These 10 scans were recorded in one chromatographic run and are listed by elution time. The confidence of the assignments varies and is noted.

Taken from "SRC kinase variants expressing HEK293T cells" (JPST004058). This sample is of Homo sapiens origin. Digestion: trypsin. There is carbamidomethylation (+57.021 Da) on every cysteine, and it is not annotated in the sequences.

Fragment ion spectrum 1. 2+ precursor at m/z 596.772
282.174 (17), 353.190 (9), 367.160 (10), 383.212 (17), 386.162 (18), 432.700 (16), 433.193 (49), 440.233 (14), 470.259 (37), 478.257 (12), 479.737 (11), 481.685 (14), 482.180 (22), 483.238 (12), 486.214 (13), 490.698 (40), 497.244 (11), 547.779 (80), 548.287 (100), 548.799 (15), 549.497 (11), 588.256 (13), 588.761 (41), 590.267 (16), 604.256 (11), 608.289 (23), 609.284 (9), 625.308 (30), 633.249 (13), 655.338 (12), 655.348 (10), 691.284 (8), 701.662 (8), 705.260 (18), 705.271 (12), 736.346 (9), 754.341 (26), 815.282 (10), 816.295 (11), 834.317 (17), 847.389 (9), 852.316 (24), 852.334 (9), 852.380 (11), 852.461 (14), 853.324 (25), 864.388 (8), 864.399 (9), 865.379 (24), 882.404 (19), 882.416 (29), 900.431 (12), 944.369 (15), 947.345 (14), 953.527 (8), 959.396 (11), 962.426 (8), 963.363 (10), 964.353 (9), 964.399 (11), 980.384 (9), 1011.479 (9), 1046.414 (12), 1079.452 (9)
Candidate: LVQEQGS[+79.9663]HSK
Posterior probability: 50%
Alternatives: LVQEQGSHS[+79.9663]K [50%]
Protein: Myosin-10 (MYH10, P35580) | Residues: 553-562
Identified fragments (first sequence): 547.779 (precursor-H3PO4^2), 490.698 (y(8)^2), 470.259 (b(4)), 625.308 (y(6)-H3PO4), 754.341 (y(7)-H3PO4), 852.316 (y(7)), 482.180 (y(8)-NH3^2), 882.404 (y(8)-H3PO4), 834.317 (y(7)-H2O), 440.233 (y(4)-H3PO4), 481.685 (y(8)-H2O^2), 588.256 (precursor-NH3^2), 655.338 (b(6)), 1046.414 (b(9)), 705.271 (y(6)-H2O), 959.396 (b(8)), 497.244 (y(5)-H3PO4), 963.363 (y(8)-NH3), 353.190 (y(3)-H2O), 1079.452 (y(9)), 980.384 (y(8))

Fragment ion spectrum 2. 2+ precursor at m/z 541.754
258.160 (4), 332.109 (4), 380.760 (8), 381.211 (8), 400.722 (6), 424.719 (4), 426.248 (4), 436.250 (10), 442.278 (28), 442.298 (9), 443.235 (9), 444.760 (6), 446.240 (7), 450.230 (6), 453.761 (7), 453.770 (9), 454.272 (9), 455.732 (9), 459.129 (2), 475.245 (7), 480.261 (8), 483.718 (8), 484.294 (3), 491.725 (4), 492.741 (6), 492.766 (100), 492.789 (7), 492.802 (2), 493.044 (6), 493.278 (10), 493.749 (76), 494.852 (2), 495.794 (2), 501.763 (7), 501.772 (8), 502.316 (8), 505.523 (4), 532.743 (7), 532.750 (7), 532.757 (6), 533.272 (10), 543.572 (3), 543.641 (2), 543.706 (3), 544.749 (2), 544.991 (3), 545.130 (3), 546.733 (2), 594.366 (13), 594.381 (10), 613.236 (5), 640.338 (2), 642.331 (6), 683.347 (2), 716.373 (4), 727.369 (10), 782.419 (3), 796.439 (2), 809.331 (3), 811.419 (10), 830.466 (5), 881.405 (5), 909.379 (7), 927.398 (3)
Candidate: TRSES[+79.9663]PAVR
Posterior probability: 70%
Alternatives: TRS[+79.9663]ESPAVR [20%]
Protein: DNA (cytosine-5)-methyltransferase 3B (DNMT3B, Q9UBC3) | Residues: 96-104
Identified fragments (first sequence): 492.766 (precursor-H3PO4^2), 442.278 (y(4)), 727.369 (y(7)-H3PO4), 532.750 (precursor-H2O^2), 258.160 (b(2)), 809.331 (b(7)), 640.338 (y(6)-H3PO4)

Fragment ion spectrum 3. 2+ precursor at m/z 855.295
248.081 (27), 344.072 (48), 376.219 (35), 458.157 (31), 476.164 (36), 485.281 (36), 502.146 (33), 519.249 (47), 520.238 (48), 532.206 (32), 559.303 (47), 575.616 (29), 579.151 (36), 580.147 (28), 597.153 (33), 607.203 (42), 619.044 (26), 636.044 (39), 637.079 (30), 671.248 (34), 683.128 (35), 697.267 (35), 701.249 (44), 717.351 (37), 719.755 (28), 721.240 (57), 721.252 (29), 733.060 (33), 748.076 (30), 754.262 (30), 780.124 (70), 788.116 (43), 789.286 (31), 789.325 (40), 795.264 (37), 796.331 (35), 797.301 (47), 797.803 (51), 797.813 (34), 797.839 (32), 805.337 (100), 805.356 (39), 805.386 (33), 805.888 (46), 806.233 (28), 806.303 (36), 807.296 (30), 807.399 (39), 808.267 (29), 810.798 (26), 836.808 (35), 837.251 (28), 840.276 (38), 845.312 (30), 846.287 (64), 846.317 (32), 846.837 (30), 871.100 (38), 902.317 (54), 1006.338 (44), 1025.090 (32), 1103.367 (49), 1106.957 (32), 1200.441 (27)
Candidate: SDASDMNSDTS[+79.9663]PSCR
Posterior probability: 65%
Alternatives: SDASDMNSDTSPS[+79.9663]CR [20%]
Protein: Proline and serine-rich protein 2 (PROSER2, Q86WR7) | Residues: 8-22
Identified fragments (first sequence): 846.287 (precursor-H2O^2), 721.240 (b(7)), 902.317 (y(7)), 1103.367 (y(9)), 1006.338 (b(10)-H2O), 607.203 (b(6)), 806.303 (precursor-H3PO4^2), 476.164 (b(5)), 458.157 (b(5)-H2O), 754.262 (y(13)^2), 808.267 (b(8))

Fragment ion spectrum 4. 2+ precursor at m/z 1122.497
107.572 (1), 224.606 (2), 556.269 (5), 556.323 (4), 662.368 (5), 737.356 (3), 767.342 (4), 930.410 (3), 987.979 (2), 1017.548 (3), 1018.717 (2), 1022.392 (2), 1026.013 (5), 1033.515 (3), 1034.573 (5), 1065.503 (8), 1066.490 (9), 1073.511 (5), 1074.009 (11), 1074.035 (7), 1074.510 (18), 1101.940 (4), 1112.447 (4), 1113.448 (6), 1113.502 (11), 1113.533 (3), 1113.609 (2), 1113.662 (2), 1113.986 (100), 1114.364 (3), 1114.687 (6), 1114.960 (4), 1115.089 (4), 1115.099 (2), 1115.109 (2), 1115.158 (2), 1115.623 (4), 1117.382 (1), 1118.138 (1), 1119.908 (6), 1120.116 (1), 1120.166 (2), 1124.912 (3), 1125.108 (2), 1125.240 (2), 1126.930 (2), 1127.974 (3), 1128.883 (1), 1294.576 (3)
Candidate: QGS[+79.9663]ITSPQANEQSVT[+79.9663]PQRR
Posterior probability: 20%
Alternatives: QGSITS[+79.9663]PQANEQSVT[+79.9663]PQRR [20%]
Identified fragments (first sequence): 1113.986 (precursor-NH3^2), 1074.510 (precursor-H3PO4^2 2nd isotope), 1113.502 (precursor-H2O^2), 1074.009 (precursor-H3PO4^2 isotope), 1073.511 (precursor-H3PO4^2), 556.269 (b(6)-H3PO4), 556.323 (y(4)), 737.356 (y(5)), 1294.576 (y(10))

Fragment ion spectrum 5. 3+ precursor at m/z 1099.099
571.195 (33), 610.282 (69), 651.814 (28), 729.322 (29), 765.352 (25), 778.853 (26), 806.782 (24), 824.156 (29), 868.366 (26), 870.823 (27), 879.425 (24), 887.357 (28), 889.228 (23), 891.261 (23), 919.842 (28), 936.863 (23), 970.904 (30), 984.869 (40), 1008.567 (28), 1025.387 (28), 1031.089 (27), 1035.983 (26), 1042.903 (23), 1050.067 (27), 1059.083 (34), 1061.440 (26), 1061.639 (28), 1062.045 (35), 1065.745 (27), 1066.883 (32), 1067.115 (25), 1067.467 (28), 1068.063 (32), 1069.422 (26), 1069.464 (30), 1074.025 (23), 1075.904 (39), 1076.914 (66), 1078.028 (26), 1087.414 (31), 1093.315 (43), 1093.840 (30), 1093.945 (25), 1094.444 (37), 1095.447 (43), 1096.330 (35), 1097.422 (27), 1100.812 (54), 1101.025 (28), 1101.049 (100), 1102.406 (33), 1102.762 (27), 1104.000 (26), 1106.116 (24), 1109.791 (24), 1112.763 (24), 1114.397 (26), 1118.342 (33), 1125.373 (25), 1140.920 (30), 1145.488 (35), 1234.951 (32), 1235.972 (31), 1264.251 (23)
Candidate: LAQDSQQGGMESPQVEADSGDGDS[+79.9663]SEYQDGK
Posterior probability: 30%
Alternatives: LAQDSQQGGMESPQVEADS[+79.9663]GDGDSSEYQDGK [15%]; LAQDSQQGGMESPQVEADSGDGDSS[+79.9663]EYQDGK [10%]
Identified fragments (first sequence): 610.282 (y(5)), 1075.904 (y(20)^2), 1145.488 (b(11)), 1066.883 (y(20)-H2O^2), 919.842 (y(17)^2), 868.366 (b(9)-NH3)

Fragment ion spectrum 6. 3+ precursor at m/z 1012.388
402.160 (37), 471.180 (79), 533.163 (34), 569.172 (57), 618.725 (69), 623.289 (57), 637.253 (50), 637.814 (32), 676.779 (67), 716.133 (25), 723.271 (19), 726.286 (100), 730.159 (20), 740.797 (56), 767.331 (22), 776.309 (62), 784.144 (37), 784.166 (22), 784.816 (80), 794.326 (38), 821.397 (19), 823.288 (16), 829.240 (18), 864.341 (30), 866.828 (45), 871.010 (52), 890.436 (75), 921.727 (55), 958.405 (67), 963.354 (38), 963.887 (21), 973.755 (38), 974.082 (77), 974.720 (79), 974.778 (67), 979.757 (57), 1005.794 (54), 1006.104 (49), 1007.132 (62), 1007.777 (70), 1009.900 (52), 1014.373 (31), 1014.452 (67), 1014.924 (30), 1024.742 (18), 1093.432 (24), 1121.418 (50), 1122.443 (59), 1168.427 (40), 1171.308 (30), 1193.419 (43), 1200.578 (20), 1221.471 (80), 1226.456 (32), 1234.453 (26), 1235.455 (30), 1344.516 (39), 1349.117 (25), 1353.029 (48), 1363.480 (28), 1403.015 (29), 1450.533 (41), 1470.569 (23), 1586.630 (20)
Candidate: SSSSASSEASETCQSVSECSS[+79.9663]PTSDWSK
Posterior probability: 45%
Alternatives: SSSSASSEASETCQSVSECS[+79.9663]SPTSDWSK [10%]
Identified fragments (first sequence): 1221.471 (y(21)^2), 676.779 (y(12)-H3PO4^2), 776.309 (b(9)-H2O), 1121.418 (y(19)^2), 1450.533 (y(12)), 794.326 (b(9)), 402.160 (b(5)-H2O), 1235.455 (y(10) isotope), 1363.480 (y(11)), 1234.453 (y(10)), 1093.432 (b(12)-H2O), 723.271 (b(8))

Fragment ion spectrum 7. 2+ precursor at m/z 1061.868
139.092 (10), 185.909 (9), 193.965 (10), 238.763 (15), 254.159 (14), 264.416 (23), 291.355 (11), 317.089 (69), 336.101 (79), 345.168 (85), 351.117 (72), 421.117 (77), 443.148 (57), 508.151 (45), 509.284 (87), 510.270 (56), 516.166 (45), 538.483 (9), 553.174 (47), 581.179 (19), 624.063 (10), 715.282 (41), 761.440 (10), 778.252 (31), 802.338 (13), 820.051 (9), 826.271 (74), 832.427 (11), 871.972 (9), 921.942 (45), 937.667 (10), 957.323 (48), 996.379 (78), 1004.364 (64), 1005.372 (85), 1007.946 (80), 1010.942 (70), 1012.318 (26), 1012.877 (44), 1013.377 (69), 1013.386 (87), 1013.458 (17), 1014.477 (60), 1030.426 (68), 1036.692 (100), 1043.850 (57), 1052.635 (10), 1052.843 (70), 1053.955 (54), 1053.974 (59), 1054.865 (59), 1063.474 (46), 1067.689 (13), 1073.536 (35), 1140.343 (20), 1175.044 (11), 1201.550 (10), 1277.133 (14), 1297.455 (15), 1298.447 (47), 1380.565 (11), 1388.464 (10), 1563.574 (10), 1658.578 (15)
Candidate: CSMSSSADFSDEDDFS[+79.9663]QK
Posterior probability: 55%
Identified fragments: 1013.386 (precursor-H3PO4^2 isotope), 826.271 (b(8)), 351.117 (a(3)), 1052.843 (precursor-H2O^2), 1013.377 (precursor-H3PO4^2 isotope), 553.174 (b(5)), 1012.877 (precursor-H3PO4^2), 1297.455 (y(10))

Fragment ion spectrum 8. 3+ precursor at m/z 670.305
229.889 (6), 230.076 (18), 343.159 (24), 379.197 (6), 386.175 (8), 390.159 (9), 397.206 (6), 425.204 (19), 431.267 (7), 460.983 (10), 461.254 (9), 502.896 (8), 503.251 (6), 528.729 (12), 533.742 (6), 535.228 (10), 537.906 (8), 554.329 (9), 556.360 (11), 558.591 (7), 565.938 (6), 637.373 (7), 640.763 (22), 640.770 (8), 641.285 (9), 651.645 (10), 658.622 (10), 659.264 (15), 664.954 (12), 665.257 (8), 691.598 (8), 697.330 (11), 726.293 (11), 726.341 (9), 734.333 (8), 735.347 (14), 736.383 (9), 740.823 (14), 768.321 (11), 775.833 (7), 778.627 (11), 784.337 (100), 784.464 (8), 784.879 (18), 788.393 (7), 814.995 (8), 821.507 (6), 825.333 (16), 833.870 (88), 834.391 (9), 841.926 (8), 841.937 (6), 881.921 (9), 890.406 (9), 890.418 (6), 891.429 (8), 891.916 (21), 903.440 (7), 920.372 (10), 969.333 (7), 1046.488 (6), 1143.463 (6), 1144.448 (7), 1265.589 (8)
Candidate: DNLVSSIHTDDS[+79.9663]LEVER
Posterior probability: 80%
Alternatives: DNLVSSIHT[+79.9663]DDSLEVER [10%]
Protein: Zinc finger MYM-type protein 4 (ZMYM4, Q5VZL5) | Residues: 99-115
Identified fragments (first sequence): 784.337 (y(13)^2), 833.870 (y(14)^2), 343.159 (b(3)), 640.763 (y(10)^2), 425.204 (b(4)-NH3), 230.076 (b(2)), 784.879 (y(14)-H3PO4^2), 740.823 (y(12)^2), 735.347 (y(13)-H3PO4^2), 890.406 (y(15)^2), 775.833 (y(13)-NH3^2), 1143.463 (y(9))

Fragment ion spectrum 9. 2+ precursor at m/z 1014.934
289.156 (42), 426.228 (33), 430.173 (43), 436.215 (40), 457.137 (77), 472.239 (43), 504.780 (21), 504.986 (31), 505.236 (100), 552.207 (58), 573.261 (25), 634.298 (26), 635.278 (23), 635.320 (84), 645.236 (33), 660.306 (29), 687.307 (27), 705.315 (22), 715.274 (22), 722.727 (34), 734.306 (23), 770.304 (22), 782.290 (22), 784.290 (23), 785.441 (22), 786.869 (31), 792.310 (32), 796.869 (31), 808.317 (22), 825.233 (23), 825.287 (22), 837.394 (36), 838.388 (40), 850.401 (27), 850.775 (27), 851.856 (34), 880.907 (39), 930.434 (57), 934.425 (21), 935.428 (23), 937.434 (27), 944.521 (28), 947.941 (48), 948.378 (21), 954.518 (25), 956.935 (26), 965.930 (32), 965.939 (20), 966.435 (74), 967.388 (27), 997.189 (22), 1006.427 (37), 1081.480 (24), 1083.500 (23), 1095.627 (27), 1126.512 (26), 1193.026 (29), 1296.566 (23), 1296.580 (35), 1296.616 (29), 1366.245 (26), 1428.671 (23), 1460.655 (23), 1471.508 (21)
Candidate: S[+79.9663]TSTLYSQFQTAESENR
Posterior probability: 55%
Alternatives: STS[+79.9663]TLYSQFQTAESENR [20%]; ST[+79.9663]STLYSQFQTAESENR [15%]; STST[+79.9663]LYSQFQTAESENR [5%]
Protein: Myotubularin-related protein 5 (SBF1, O95248) | Residues: 1747-1763
Identified fragments (first sequence): 505.236 (y(4)), 457.137 (b(4)), 552.207 (b(5)-H2O), 472.239 (b(5)-H3PO4), 289.156 (y(2)), 880.907 (y(15)^2), 1006.427 (precursor-NH3^2), 837.394 (y(14)^2), 1296.580 (y(11)), 786.869 (y(13)^2), 687.307 (y(6)-H2O), 850.401 (b(8)-H3PO4), 1081.480 (y(9)), 935.428 (y(8) isotope), 705.315 (y(6)), 715.274 (b(6)-H2O), 948.378 (b(8)), 934.425 (y(8)), 965.939 (precursor-H3PO4^2)

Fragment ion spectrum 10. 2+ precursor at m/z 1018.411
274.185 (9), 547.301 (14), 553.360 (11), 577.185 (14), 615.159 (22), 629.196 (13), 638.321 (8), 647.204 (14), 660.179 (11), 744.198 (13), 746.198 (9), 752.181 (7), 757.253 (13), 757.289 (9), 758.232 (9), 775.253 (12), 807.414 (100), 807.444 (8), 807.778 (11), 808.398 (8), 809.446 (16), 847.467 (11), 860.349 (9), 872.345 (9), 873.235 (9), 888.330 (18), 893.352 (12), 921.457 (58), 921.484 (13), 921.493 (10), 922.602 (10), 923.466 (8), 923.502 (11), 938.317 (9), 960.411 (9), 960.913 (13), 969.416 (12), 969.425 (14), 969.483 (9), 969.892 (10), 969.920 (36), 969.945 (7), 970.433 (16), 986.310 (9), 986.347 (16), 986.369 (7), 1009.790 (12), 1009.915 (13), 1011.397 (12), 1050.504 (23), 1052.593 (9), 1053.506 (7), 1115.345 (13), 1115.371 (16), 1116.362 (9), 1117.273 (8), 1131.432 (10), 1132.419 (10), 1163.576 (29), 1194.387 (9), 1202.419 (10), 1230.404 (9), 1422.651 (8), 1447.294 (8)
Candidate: NS[+79.9663]SMDEEIENPYWSVR
Posterior probability: 50%
Alternatives: NSS[+79.9663]MDEEIENPYWSVR [45%]
Protein: Dixin (DIXDC1, Q155Q3) | Residues: 184-199
Identified fragments (first sequence): 807.414 (y(6)), 921.457 (y(7)), 1163.576 (y(9)), 1050.504 (y(8)), 615.159 (b(5)), 888.330 (b(8)-H3PO4), 1115.371 (b(9)), 969.425 (precursor-H3PO4^2), 547.301 (y(4)), 744.198 (b(6)), 1009.915 (precursor-NH3^2), 775.253 (b(7)-H3PO4), 1131.432 (b(10)-H3PO4), 986.310 (b(8)), 873.235 (b(7)), 274.185 (y(2))